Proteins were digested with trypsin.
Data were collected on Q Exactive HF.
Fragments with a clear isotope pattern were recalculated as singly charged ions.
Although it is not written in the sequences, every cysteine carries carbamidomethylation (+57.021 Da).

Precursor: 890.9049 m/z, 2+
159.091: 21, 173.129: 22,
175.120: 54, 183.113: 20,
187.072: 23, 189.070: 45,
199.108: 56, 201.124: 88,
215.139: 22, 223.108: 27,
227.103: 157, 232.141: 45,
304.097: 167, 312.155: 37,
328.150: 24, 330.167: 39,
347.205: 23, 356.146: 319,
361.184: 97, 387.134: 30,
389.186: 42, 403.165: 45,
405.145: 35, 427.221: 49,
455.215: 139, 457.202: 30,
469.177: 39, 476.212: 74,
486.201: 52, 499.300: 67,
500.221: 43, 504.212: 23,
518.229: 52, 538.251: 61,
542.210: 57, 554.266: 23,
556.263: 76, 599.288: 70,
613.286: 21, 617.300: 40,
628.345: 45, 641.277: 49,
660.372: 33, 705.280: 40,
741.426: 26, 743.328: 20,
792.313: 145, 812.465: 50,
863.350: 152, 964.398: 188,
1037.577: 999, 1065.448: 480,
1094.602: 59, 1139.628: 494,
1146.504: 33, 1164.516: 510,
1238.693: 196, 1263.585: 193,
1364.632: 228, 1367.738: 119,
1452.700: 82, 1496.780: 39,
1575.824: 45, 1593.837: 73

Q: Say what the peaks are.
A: y1 = 175.120 | y2 = 232.141 | y3 = 361.184 | y4 = 476.212 | y6 = 705.280 | y7 = 792.313 | y8 = 863.350 | y9 = 964.398 | y10 = 1065.448 | y11 = 1164.516 | y12 = 1263.585 | y13 = 1364.632 | b2 = 189.070 | b3 = 304.097 | b5 = 518.229 | b6 = 617.300 | y11-18 = 1146.504 | b5-18 = 500.221 | b6-18 = 599.288 | int. DIT-18 = 312.155 | int. DIT = 330.167

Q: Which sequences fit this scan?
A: GMDITVVTTASNDDEGR (99%)

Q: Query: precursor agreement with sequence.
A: Expected m/z 890.9045; deviation +0.4 ppm.

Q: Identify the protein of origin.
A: Large ribosomal subunit protein uL5 (rplE, A0ABY3Z5W5), residues 157 to 173.

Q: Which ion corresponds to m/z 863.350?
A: That peak, m/z 863.350, is y8: the last 8 residues (ASNDDEGR), charge 1+.

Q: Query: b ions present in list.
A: b2, b3, b5 and b6.